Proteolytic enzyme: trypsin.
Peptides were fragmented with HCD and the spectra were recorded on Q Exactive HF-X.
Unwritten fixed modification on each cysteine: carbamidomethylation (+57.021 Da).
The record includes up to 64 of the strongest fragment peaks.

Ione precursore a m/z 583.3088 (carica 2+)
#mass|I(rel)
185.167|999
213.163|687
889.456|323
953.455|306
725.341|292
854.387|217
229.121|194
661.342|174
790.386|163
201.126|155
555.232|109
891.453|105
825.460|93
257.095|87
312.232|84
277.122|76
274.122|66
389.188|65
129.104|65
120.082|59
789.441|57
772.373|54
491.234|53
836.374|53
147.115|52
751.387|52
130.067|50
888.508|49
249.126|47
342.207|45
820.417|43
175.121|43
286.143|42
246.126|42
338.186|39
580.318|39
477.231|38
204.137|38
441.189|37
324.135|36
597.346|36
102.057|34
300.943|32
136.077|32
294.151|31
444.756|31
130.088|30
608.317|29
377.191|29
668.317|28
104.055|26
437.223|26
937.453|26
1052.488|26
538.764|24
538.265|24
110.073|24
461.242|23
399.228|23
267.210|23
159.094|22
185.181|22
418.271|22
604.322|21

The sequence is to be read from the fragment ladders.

For the precursor at m/z 583.3088 in charge state 2+, the neutral mass is 1164.603 Da.

For the y series, read from the C-terminus and start from water plus a proton (19.018):
y1 147.115: +128.097 = K
y2 294.151: +147.036 = M(+15.99)
y3 441.189: +147.038 = M(+15.99)
y4 555.232: +114.043 = N
y5 668.317: +113.085 = L/I
y6 725.341: +57.024 = G
y7 854.387: +129.046 = E
y8 953.455: +99.068 = V
Spacing between the final y ion and MH+: 212.16 = tentatively L/I + V, order unknown

The b ladder begins at 1.007 (a proton) and is read from the N-terminus:
b2 213.163: +212.156 = tentatively L/I + V, order unknown
b3 312.232: +99.069 = V

So far the sequence reads [212.156 Da]VEGLNM[+15.9949]M[+15.9949]K, with masses in place of the unread parts. L stands for leucine or isoleucine, which have the same mass.

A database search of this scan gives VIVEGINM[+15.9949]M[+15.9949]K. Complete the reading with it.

- VI: calculated 212.152, observed 212.156
Calculated mass 1164.588 Da; observed 1164.603 Da.

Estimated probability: 99%
Matched peaks: 102.057: immonium E, 104.055: immonium M, 129.104: y1-H2O, 130.088: y1-NH3, 147.115: y1, 185.167: a2, 201.126: int VE-CO, 213.163: b2, 229.121: int VE, 277.122: y2-NH3, 286.143: int VEG, 294.151: y2, 312.232: b3, 342.207: int IVE, 377.191: y3-CH4SO, 399.228: int IVEG, 441.189: y3, 477.231: y8 2+, 491.234: y4-CH4SO, 555.232: y4, 604.322: y5-CH4SO, 661.342: y6-CH4SO, 668.317: y5, 725.341: y6, 790.386: y7-CH4SO, 836.374: y7-H2O, 854.387: y7, 889.456: y8-CH4SO, 953.455: y8